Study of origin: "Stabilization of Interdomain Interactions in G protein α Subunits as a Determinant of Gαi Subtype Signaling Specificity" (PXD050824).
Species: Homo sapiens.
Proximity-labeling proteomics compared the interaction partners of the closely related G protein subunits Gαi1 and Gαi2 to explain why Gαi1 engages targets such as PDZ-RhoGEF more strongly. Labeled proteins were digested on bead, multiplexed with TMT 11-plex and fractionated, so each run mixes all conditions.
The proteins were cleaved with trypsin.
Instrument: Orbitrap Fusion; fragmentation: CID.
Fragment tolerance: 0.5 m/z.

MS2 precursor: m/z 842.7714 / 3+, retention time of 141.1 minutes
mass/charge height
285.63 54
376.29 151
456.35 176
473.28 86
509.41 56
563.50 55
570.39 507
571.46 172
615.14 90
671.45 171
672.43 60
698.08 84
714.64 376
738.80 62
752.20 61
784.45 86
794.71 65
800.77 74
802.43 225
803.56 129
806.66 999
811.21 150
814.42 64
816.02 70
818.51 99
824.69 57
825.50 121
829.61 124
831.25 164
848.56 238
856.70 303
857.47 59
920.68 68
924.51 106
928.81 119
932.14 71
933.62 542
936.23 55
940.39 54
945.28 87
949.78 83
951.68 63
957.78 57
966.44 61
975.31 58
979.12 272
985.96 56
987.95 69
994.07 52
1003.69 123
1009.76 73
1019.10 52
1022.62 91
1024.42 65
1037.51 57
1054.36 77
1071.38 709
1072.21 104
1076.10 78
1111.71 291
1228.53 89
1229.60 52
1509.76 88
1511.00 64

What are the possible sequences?
[+229.1629]-LIPYTSVEDFDWC[+57.0215]TPPK[+229.1629]
Match probability: 0.99

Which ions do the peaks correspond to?
570.39 [y3], 979.12 [b14^2], 848.56 [b12^2], 456.35 [b2], 571.46 [y3 iso1], 671.45 [y4], 376.29 [y1], 1003.69 [b7], 928.81 [b13^2], 1509.76 [b11], 473.28 [y2], 698.08 [b10^2 or y9^2], 1076.10 [b16^2], 987.95 [y14^2], 814.42 [y5-NH3], 672.43 [y4 iso1], 509.41 [y6^2], 285.63 [y3^2]

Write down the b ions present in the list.
b2, b7, b11, b12, b13, b14 and b16.

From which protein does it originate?
Structural maintenance of chromosomes flexible hinge domain-containing protein 1 (SMCHD1, A6NHR9), residues 480 to 496.

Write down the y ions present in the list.
y1, y2, y3, y4, y6 and y14.

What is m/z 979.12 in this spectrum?
The signal at m/z 979.12 is annotated b14^2: the first 14 residues (LIPYTSVEDFDWCT), charge 2+.